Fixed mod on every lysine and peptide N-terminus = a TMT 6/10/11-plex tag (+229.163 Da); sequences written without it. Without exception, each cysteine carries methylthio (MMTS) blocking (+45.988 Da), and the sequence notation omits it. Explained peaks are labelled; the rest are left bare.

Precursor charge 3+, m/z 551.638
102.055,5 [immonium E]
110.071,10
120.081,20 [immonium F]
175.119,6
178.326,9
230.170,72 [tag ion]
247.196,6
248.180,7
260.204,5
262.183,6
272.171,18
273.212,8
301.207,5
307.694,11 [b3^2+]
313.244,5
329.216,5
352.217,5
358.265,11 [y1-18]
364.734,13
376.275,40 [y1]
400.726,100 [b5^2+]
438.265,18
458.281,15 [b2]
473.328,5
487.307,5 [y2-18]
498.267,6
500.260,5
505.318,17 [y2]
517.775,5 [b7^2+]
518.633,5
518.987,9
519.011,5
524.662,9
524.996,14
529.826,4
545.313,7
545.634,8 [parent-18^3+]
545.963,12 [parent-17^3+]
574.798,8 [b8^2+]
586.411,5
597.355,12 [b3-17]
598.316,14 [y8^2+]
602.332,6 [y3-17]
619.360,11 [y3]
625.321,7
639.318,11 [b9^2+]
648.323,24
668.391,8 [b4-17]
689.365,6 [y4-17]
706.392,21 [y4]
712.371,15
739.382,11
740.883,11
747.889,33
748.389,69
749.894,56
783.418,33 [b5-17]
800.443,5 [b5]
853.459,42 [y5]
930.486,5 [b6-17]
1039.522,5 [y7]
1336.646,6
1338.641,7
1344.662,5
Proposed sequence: IDRADFSNEK, probability 0.99
Mods: only the fixed ones | Chemical formula: C66[13C]8H119N17[15N]2O23 | Explained intensity: 53% | Backbone bonds with an ion: 7 of 9 | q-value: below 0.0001 | From protein: Acylphosphatase-2 (Acyp2, P56375) | Location: 83-92 | Protein's organism: Mus musculus | Measured neutral mass: 1651.892 Da

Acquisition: The biological material was derived from Mus musculus. Experimental condition: strain: C57BL/6J; material: quadriceps muscle; extract: TiO2 phosphopeptide enrichment (acetyl-lysine flow-through); sex: female; mixed groups: young, aged, aged + Corylin, pooled reference. The enzyme used for digestion was trypsin. These spectra were measured on Orbitrap Fusion Lumos.